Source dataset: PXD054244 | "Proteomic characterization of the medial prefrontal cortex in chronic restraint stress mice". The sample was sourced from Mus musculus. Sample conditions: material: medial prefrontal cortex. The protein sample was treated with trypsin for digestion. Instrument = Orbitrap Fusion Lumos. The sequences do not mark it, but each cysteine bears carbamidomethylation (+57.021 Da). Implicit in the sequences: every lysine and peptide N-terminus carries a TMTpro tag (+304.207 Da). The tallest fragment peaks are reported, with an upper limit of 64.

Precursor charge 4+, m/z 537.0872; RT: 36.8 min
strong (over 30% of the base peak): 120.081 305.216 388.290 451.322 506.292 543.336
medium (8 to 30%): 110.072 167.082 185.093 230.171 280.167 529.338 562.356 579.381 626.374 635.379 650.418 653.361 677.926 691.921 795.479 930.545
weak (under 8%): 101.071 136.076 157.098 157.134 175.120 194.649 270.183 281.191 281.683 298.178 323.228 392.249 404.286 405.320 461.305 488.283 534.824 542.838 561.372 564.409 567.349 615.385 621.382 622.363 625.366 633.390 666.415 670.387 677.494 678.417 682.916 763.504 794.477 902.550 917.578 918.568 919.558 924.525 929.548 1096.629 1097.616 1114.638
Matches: {"SNFKPSLLAQK": "firm, 99%"}
Mods: only the fixed ones; Molecular formula: C80[13C]21H168N18[15N]6O25; Calculated mass: 2144.3139 Da; Mass error: +2.7 ppm; Intensity explained: 66%; Bonds covered: 9 of 10; Protein: AP-2 complex subunit mu (Ap2m1, P84091); Location: 309-319; Species: Mus musculus; Neutral mass: 2144.320 Da
What each peak is:
Imm-Q	101.071
Imm-F	120.081
internal PS-CO	157.098
internal PS-H2O	167.082
internal PS	185.093
internal PSL-H2O	280.167
y2-NH3++	281.683
internal PSL	298.178
tag ion	305.216
b1	392.249
y1	451.322
b2-H2O	488.283
b2	506.292
b4-NH3++	534.824
b4++	543.336
y2-H2O	561.372
y2-NH3	562.356
y2	579.381
a3	625.366
b6-H2O++	626.374
y3-NH3	633.390
b6++	635.379
y3	650.418
b3	653.361
b7-H2O++	682.916
b7++	691.921
y4	763.504